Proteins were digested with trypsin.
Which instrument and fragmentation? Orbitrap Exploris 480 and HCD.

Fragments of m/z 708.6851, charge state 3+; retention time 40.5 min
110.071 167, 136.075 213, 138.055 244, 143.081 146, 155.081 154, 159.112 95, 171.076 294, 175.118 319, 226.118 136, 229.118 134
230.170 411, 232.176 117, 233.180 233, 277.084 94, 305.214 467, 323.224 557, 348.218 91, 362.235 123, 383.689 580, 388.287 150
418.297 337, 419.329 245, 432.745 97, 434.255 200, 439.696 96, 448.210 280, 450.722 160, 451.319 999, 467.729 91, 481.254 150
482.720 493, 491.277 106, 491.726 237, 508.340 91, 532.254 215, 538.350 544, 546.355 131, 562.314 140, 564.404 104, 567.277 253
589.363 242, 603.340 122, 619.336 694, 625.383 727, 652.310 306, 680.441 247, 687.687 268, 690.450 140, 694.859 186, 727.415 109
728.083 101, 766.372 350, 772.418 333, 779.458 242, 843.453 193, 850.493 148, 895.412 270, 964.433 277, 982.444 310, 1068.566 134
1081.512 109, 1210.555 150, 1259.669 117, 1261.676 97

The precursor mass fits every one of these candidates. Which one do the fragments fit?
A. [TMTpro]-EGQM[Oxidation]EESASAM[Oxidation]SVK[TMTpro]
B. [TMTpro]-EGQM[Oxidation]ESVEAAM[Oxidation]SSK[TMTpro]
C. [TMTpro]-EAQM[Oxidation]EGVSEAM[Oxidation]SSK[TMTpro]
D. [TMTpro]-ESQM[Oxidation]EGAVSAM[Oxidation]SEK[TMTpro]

Pick B, [TMTpro]-EGQM[Oxidation]ESVEAAM[Oxidation]SSK[TMTpro].

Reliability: very high
Labelled peaks:
mz,ion
451.319,y1
538.350,y2
625.383,y3
772.418,y4
843.453,y5
434.255,b1
491.277,b2
619.336,b3
766.372,b4
895.412,b5
982.444,b6
1081.512,b7
1210.555,b8
779.458,y5-CH4SO
850.493,y6-CH4SO
964.433,b6-H2O
305.214,intact tag